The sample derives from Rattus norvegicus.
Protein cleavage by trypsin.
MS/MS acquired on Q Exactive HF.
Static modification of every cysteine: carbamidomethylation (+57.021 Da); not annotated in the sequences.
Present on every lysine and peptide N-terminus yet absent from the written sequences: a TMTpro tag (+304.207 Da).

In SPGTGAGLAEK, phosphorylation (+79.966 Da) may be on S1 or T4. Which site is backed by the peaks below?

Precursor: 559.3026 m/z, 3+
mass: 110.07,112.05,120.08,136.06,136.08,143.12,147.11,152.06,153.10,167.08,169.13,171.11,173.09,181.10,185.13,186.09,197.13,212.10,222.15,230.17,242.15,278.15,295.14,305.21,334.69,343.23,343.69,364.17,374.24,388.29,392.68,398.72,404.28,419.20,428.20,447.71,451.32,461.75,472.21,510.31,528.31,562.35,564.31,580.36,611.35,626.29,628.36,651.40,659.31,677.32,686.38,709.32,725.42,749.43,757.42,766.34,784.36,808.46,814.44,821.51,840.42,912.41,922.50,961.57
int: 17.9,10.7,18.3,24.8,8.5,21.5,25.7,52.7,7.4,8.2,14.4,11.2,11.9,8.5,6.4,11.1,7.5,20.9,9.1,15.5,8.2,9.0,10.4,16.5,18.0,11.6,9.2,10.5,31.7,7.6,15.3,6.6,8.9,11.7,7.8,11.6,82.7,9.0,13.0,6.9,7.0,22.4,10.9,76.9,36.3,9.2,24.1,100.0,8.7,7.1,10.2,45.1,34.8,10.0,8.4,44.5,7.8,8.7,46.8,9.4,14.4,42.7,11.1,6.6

Checked against b1 at 472.21 and b3 at 626.29: S1 fits, no fit for T4. S1 is the modified position, so the peptide reads S[Phospho]PGTGAGLAEK.

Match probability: 0.99
Annotation: y1 (451.32), y2 (580.36), y3 (651.40), y5 (821.51), b1 (472.21), b3 (626.29), b5 (784.36), b7 (912.41), y2-H2O (562.35), y4-NH3++ (374.24), b3-H3PO4 (528.31), b4-H2O (709.32), b5-H3PO4 (686.38), b5-H2O (766.34), b6-H3PO4 (757.42), b7-H3PO4 (814.44), internal GL-CO (143.12), internal GL (171.11), internal LA (185.13), internal GAG (186.09), internal AGL (242.15), whole tag (305.21)